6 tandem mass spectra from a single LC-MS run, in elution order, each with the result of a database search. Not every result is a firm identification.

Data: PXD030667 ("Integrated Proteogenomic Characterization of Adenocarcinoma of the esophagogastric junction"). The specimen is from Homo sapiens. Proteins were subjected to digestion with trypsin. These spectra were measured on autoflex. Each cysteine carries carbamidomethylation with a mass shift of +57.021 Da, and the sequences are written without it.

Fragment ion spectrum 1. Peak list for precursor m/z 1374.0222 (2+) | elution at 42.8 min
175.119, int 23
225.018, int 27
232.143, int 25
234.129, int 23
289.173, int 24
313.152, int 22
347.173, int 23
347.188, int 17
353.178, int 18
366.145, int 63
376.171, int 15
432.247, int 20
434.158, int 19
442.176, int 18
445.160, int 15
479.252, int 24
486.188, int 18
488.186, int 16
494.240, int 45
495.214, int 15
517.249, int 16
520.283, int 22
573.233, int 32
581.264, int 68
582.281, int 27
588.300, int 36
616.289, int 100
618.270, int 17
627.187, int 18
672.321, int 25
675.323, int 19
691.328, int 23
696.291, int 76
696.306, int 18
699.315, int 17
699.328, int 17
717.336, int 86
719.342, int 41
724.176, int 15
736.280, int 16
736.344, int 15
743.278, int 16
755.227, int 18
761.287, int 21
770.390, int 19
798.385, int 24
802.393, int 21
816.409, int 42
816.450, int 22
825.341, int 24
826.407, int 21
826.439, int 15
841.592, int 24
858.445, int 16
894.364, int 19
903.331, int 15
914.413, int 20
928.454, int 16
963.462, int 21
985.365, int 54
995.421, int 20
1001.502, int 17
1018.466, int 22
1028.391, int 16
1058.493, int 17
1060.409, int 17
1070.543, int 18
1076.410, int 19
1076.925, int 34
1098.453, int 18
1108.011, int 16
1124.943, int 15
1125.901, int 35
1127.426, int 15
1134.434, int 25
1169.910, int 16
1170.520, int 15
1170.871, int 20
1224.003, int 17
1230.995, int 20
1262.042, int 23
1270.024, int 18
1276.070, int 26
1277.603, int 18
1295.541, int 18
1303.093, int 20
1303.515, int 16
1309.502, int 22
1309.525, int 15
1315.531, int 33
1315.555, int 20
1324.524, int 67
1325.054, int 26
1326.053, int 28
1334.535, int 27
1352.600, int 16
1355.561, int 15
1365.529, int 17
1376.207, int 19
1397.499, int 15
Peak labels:
175.119	y1+ +R
232.143	y2+ +G
347.173	y3+ +D
494.240	y4+ +F
581.264	y5+ +S
696.291	y6+ +D
825.341	y7+ +E
985.365	y8+ +C
1098.453	y9+ +I
1134.434	y19++
366.145	b3+ +AMY
616.289	b5+ +LH
717.336	b6+ +T
816.409	b7+ +V
1018.466	b9+ +SD
1355.561	y12-H3PO4+
1125.901	y19-NH3++
699.328	b6-H2O+
798.385	b7-H2O+
588.300	a5+
1324.524	prec-H3PO4++
Best hit: AMYLHTVSDCDTSS[+79.9663]ICEDSFDGR via the M+1 peak (0.40); alternatively AMYLHTVSDCDT[+79.9663]SSICEDSFDGR via the M+1 peak (0.30); alternatively AMYLHTVSDCDTS[+79.9663]SICEDSFDGR via the M+1 peak (0.25)
Protein match: Scavenger receptor class A member 5 (SCARA5, Q6ZMJ2); Protein positions: 5-27; Measured neutral mass: 2746.030 Da (M+1 peak)

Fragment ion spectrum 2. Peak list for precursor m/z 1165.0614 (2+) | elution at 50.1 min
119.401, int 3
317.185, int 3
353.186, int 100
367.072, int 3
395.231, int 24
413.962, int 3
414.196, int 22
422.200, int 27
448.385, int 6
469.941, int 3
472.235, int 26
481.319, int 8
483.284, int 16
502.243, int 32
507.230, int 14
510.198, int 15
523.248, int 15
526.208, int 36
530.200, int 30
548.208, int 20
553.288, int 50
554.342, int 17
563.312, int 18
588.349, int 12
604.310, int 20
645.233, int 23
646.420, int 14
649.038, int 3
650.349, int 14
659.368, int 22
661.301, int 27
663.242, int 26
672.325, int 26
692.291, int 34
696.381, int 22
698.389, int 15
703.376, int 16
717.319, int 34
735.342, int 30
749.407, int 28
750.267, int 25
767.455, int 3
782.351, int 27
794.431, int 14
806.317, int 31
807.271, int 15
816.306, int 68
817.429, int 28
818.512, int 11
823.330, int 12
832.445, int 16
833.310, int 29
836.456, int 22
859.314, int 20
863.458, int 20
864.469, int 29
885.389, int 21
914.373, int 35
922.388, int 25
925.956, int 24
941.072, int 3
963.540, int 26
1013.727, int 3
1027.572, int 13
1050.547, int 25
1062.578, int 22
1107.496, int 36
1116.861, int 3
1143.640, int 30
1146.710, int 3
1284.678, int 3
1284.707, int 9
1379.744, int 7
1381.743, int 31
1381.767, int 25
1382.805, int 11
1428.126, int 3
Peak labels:
659.368	y7+
817.429	y9+ +SA
1027.572	y11+ +PL
1379.744	y15+
750.267	b7+
833.310	b8-H2O+
Best hit: DPS[+79.9663]PVSSTVPAPSPLSAAAVSPSK (0.20); alternatively DPSPVS[+79.9663]STVPAPSPLSAAAVSPSK (0.10)
Measured neutral mass: 2328.108 Da

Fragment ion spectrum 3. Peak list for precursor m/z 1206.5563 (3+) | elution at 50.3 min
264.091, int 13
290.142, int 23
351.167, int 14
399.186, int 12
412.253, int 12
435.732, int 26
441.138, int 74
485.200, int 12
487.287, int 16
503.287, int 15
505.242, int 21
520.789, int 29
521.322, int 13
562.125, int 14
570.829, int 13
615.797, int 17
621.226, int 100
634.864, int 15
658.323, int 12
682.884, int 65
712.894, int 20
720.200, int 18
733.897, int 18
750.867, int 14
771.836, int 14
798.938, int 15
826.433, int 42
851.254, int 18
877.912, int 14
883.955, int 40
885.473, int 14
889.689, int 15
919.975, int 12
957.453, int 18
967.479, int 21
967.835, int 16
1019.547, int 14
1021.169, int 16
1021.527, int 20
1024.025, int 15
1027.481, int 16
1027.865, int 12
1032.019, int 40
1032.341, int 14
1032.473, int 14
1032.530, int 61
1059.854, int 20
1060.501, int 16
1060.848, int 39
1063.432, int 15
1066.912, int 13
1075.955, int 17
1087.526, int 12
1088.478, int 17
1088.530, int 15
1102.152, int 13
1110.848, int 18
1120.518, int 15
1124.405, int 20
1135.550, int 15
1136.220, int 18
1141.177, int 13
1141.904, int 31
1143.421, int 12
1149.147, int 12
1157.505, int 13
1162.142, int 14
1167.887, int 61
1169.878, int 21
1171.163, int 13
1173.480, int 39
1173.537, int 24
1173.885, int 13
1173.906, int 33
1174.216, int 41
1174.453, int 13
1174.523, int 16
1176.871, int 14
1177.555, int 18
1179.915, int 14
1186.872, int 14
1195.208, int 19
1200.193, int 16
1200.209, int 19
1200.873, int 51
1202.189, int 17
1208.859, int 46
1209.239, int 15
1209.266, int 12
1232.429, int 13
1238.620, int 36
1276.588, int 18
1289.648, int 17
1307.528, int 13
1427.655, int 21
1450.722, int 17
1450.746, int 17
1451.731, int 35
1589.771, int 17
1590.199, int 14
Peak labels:
290.142	y2+ +DR
658.323	y5+ +RPD
435.732	y7++ +IV
520.789	y9++ +AV
682.884	y12++ +PQV
826.433	y15++ +GET
883.955	y16++ +N[+0.9840]
1032.019	y19++ +PQA
1238.620	y24++
441.138	b4+
485.200	y4-NH3+
1087.526	y20-H2O++
621.226	b6-H3PO4+
1124.405	b10-H2O+
1173.906	prec-H3PO4+++
1200.873	prec-NH3+++
1032.530	y19++ M+1
Best hit: T[+79.9663]ASTPT[+79.9663]PPQTGGGLEPQAN[+0.9840]GETPQVAVIVRPDDR (0.70)
Measured neutral mass: 3616.647 Da

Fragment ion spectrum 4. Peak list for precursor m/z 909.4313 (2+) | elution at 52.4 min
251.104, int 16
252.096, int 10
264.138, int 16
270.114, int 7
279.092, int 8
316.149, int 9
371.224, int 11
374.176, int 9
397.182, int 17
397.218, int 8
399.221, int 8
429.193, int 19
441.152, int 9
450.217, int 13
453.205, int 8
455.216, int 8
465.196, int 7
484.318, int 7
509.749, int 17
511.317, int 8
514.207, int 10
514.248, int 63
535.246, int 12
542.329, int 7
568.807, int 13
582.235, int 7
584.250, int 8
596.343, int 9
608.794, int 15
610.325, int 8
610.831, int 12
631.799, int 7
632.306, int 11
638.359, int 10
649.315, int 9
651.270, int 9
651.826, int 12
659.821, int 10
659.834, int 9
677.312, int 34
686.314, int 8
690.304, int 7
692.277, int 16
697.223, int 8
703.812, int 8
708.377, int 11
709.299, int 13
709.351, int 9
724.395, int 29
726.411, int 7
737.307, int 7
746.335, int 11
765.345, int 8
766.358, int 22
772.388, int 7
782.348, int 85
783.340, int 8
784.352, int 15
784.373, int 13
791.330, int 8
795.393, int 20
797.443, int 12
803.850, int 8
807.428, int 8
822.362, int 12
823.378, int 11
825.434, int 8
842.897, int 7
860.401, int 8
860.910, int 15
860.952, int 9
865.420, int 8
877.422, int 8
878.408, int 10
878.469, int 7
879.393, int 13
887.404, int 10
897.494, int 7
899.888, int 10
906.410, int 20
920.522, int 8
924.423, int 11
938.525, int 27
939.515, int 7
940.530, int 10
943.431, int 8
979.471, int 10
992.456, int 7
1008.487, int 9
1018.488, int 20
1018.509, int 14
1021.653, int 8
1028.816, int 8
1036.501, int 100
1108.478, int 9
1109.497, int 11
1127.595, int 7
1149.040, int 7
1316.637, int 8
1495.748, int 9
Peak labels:
584.250	y5+
782.348	y7+ +PT
709.299	b6+
822.362	b7+ +I
1036.501	b9+ +TL
251.104	y2-H2O+
465.196	y4-H2O+
877.422	y8-H2O+
724.395	b7-H3PO4+
825.434	b8-H3PO4+
453.205	b8-H2O++
938.525	b9-H3PO4+
1018.488	b9-H2O+
509.749	b9-H2O++
568.807	b11-H3PO4++
608.794	b11-H2O++
659.821	b12-NH3++
709.351	b13-NH3++
766.358	b14-H2O++
316.149	internal TVD
399.221	internal PTTV
514.248	internal PTTVD
677.312	internal PTTVDY
Best hit: KLS[+79.9663]GDQITLPTTVDYS (0.85)
Explained intensity: 42%; Protein match: Receptor-binding cancer antigen expressed on SiSo cells (EBAG9, O00559); Protein positions: 34-49; Measured neutral mass: 1816.848 Da

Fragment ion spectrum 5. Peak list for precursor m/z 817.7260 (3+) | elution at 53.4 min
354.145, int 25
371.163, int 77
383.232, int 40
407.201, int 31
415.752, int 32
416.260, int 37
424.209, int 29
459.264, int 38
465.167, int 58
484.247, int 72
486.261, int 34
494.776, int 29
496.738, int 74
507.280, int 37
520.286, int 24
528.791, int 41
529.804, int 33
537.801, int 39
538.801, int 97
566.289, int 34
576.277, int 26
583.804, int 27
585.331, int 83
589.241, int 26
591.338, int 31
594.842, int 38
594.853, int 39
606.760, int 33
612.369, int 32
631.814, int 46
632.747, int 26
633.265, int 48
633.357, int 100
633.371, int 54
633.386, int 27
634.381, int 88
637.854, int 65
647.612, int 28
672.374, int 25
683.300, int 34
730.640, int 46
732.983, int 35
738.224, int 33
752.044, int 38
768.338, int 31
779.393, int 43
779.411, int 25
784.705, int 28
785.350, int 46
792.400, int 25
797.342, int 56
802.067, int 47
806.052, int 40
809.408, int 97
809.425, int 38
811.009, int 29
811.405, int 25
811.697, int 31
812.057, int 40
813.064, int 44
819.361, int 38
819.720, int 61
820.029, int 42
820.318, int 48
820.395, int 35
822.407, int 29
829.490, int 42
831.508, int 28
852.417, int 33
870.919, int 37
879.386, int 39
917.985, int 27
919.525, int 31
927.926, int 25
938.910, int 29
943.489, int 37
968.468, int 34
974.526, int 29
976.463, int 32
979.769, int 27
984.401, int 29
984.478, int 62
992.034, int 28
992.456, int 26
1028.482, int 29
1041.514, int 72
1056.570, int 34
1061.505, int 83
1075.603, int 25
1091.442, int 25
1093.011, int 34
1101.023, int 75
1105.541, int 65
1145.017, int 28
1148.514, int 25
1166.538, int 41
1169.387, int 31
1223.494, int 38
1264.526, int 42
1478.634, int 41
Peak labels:
371.163	y3+ +QSH
484.247	y4+ +L
809.408	y7+ +PDL
589.241	y10++ +S[+79.9663]SN
1264.526	y11+ +S
1478.634	y13+ +TL
768.338	y14++ +G
1101.023	y21++
520.286	b5+
633.371	b6+ +L
829.490	b8+ +PV
537.801	b11++ +SGT
637.854	b13++ +LS
927.926	b18++
984.478	b19++ +L
354.145	y3-NH3+
792.400	y7-NH3+
496.738	y9-H2O++
1166.538	y11-H3PO4+
1056.570	b11-H2O+
528.791	b11-H2O++
585.331	b12-H2O++
672.374	b14-H3PO4++
992.034	b20-H3PO4++
812.057	prec-NH3+++
Best hit: HIPTALPVSGTLSS[+79.9663]SNPDLLQSH (0.45); alternatively HIPTALPVSGTLSSS[+79.9663]NPDLLQSH (0.45)
Protein match: Rap guanine nucleotide exchange factor 2 (RAPGEF2, Q9Y4G8); Protein positions: 571-593; Measured neutral mass: 2450.156 Da

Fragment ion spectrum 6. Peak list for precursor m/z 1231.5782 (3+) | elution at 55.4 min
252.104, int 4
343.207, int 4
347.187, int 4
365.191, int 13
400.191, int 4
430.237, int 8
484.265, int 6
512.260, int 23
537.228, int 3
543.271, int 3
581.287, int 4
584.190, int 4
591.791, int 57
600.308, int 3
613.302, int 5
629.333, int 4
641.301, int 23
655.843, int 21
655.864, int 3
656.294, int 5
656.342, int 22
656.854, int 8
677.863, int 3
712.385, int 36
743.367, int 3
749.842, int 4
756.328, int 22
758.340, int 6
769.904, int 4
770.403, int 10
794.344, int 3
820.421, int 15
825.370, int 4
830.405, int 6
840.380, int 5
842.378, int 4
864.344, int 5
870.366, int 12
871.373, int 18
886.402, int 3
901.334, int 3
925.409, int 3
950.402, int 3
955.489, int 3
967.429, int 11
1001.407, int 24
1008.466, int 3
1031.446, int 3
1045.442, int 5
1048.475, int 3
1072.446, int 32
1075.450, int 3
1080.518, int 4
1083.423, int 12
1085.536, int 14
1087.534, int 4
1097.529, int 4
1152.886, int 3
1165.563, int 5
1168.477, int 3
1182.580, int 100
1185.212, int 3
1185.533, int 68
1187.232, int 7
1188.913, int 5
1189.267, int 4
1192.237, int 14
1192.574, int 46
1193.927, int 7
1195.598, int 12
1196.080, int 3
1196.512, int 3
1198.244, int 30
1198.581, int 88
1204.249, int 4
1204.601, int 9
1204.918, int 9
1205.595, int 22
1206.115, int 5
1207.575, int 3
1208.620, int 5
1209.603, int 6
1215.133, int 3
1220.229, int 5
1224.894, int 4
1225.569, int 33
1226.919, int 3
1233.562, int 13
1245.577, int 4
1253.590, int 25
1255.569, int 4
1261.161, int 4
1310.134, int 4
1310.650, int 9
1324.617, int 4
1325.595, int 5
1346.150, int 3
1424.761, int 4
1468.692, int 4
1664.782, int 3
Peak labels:
343.207	y3+ +PAR
430.237	y4+ +S
629.333	y6+ +QA
743.367	y7+ +N
830.405	y8+ +S
1085.536	y11+ +PTG
543.271	y11++
1182.580	y12+ +P
591.791	y12++
655.843	y13++ +K
712.385	y14++ +L
769.904	y15++ +D
820.421	y16++ +T
1253.590	y24++
1310.134	y25++ +L
1185.212	y33+++
365.191	b3+ +HNL
512.260	b4+ +F
641.301	b5+ +E
756.328	b6+ +D
870.366	b7+ +N
1001.407	b8+ +M
1072.446	b9+ +A
1185.533	b10+ +L
749.842	b13++ +PSE
886.402	b16++ +SVS
1165.563	y12-NH3+
1204.601	y24-H3PO4++
347.187	b3-H2O+
484.265	a4+
842.378	a7+
1198.244	prec-H3PO4+++
1224.894	prec-H2O+++
656.342	y13++ M+1
770.403	y15++ M+1
871.373	b7+ M+1
1198.581	prec-H3PO4+++ M+1
Best hit: HNLFEDNMALPSESVSS[+79.9663]LTDLKPPTGSNQASPAR via the M+2 peak (0.30); alternatively HNLFEDNMALPSES[+79.9663]VSSLTDLKPPTGSNQASPAR via the M+2 peak (0.25); alternatively HNLFEDNMALPSESVS[+79.9663]SLTDLKPPTGSNQASPAR via the M+2 peak (0.25); alternatively HNLFEDNMALPS[+79.9663]ESVSSLTDLKPPTGSNQASPAR via the M+2 peak (0.15)
Protein match: Protein Niban 1 (NIBAN1, Q9BZQ8); Protein positions: 566-599; Measured neutral mass: 3691.713 Da (M+2 peak)